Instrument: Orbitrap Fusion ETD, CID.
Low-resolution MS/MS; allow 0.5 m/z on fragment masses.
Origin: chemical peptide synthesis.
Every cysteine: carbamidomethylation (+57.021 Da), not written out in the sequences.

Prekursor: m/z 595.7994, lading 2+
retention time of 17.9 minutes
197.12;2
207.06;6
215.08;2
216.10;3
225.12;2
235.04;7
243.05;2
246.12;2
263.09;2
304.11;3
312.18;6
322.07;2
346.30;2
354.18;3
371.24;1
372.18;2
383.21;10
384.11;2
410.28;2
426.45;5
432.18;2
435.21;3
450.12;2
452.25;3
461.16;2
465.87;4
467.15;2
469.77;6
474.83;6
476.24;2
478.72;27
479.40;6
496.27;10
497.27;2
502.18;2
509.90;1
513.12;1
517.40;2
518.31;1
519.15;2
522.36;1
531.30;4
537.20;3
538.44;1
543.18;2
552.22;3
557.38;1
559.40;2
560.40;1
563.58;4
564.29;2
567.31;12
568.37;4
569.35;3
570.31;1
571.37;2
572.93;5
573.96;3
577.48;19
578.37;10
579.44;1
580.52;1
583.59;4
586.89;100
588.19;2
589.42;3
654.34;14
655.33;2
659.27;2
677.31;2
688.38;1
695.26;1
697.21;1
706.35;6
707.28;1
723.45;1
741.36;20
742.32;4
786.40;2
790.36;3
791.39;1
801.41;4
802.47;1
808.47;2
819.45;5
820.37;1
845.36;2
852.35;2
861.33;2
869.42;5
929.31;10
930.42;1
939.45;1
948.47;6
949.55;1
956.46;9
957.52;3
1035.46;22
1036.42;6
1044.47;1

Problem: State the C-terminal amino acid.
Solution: H (histidine).

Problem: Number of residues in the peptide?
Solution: Residue count: 11.

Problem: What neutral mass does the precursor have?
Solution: The value is 1189.584 Da, the product of (m/z − 1.00728) and 2.

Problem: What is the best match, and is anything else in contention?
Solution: SFSQSSALARH
Chance of being right: 0.99
Competing matches: n/a

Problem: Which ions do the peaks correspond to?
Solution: 312.18 = y2 | 383.21 = y3 | 496.27 = y4 | 567.31 = y5 | 654.34 = y6 | 741.36 = y7 | 869.42 = y8 | 435.21 = y8^2 | 956.46 = y9 | 478.72 = y9^2 | 552.22 = y10^2 | 235.04 = b2 | 322.07 = b3 | 537.20 = b5 | 1035.46 = b10 | 304.11 = b3-18 | 432.18 = b4-18 | 519.15 = b5-18 | 677.31 = b7-18 | 790.36 = b8-18 | 207.06 = a2 | 586.89 = parent-18^2 | 384.11 = y3 13C | 497.27 = y4 13C | 568.37 = y5 13C | 655.33 = y6 13C | 742.32 = y7 13C | 957.52 = y9 13C | 1036.42 = b10 13C